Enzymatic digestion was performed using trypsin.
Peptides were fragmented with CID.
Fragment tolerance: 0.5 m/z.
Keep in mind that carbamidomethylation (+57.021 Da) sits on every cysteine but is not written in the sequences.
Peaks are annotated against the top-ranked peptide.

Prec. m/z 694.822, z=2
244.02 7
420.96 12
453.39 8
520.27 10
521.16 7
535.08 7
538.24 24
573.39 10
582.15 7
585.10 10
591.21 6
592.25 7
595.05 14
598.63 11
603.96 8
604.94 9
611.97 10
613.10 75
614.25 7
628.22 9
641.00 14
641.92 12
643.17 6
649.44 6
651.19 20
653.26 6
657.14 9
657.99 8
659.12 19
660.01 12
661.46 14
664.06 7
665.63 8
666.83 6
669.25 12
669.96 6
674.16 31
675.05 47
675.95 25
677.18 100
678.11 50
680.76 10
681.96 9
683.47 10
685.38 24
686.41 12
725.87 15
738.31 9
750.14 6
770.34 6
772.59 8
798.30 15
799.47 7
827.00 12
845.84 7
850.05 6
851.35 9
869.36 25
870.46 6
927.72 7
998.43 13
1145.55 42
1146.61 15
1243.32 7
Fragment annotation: 538.24 is y4, 651.19 is y5, 798.30 is y6, 869.36 is y7, 998.43 is y8, 1145.55 is y9, 573.39 is y9(2+), 244.02 is b2, 591.21 is b5, 738.31 is b6, 851.35 is b7, 520.27 is b4 or y4-H2O, 799.47 is y6+i, 870.46 is y7+i, 1146.61 is y9+i
Proposed peptide: DQFEAFLDEFK (confidence 99%)
Mods: none
Share of listed intensity explained: 23%
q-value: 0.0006